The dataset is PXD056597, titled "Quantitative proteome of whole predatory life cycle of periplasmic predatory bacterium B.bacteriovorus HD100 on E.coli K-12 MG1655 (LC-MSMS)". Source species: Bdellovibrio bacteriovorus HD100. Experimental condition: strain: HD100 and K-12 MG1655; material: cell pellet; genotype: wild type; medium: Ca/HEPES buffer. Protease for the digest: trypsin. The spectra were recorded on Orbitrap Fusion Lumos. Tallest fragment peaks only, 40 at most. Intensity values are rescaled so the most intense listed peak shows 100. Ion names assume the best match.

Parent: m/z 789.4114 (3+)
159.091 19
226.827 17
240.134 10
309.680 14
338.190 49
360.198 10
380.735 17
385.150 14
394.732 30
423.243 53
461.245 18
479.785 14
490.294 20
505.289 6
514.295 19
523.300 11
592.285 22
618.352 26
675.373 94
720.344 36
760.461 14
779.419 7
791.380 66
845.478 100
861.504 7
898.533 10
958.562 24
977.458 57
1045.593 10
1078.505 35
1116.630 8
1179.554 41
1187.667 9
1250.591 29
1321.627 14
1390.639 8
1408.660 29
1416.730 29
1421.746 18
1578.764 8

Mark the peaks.
y3 = 360.198 | y4 = 461.245 | y5 = 592.285 | y6 = 720.344 | y7 = 791.380 | y8 = 977.458 | y9 = 1078.505 | y10 = 1179.554 | y11 = 1250.591 | y12 = 1321.627 | y13 = 1408.660 | y15 = 1578.764 | b2 = 490.294 | b3 = 618.352 | b4 = 675.373 | b6 = 845.478 | b7 = 958.562 | b8 = 1045.593 | b9 = 1116.630 | b10 = 1187.667 | y13-H2O = 1390.639 | immonium W = 159.091

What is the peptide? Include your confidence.
1) (tmtpro)-GQQGIGISAATTWAQMTNAR (0.99)

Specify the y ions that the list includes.
y3, y4, y5, y6, y7, y8, y9, y10, y11, y12, y13 and y15.